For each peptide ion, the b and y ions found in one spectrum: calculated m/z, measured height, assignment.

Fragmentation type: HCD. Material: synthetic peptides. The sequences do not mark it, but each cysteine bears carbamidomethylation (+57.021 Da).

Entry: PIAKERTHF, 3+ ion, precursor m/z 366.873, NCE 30
166.086:33 <y1+>
211.144:12 <b2+>
280.651:1 <y4++>
282.181:3 <b3+>
303.145:7 <y2+>
345.172:1 <y5++>
404.193:2 <y3+>
409.219:30 <y6++>
444.738:100 <y7++>
467.267:7 <b8++>
501.280:43 <y8++>
560.294:8 <y4+>
689.337:32 <y5+>
817.432:21 <y6+>
888.469:20 <y7+>

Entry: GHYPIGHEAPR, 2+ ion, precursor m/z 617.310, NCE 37
175.119:8 <y1+>
195.088:100 <b2+>
272.172:9 <y2+>
343.209:13 <y3+>
358.151:30 <b3+>
438.738:6 <y8++>
472.251:3 <y4+>
609.310:5 <y5+>
666.332:12 <y6+>
779.416:9 <y7+>
876.469:91 <y8+>
1039.532:23 <y9+>

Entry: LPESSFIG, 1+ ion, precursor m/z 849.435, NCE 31
211.144:44 <b2+>
340.187:38 <b3+>
427.219:29 <b4+>
514.251:30 <b5+>
661.319:100 <b6+>
736.351:35 <y7+>
774.403:31 <b7+>

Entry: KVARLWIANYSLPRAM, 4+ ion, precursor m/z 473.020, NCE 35
150.058:2 <y1+>
237.628:13 <y4++>
377.197:3 <y3+>
377.740:2 <b6++>
434.282:7 <b7++>
469.800:10 <b8++>
474.249:100 <y4+>
526.822:24 <b9++>
587.333:13 <y5+>
608.353:5 <b10++>
651.870:2 <b11++>
674.365:6 <y6+>
754.472:2 <b6+>
867.556:2 <b7+>
938.593:3 <b8+>
1052.636:3 <b9+>

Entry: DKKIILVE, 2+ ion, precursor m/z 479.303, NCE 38
148.060:100 <y1+>
244.129:16 <b2+>
247.129:46 <y2+>
299.700:5 <b5++>
372.224:17 <b3+>
421.789:1 <y7++>
485.308:34 <b4+>
598.392:40 <b5+>
711.476:30 <b6+>
714.476:2 <y6+>
810.545:4 <b7+>

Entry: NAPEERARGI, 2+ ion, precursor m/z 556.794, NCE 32
186.087:50 <b2+>
189.123:4 <y2+>
283.140:7 <b3+>
286.685:35 <y5++>
345.224:7 <y3+>
351.206:76 <y6++>
416.262:17 <y4+>
462.736:52 <b8++>
464.254:100 <y8++>
491.247:28 <b9++>
499.773:37 <y9++>
572.363:11 <y5+>
697.326:11 <b6+>
701.405:7 <y6+>
927.501:41 <y8+>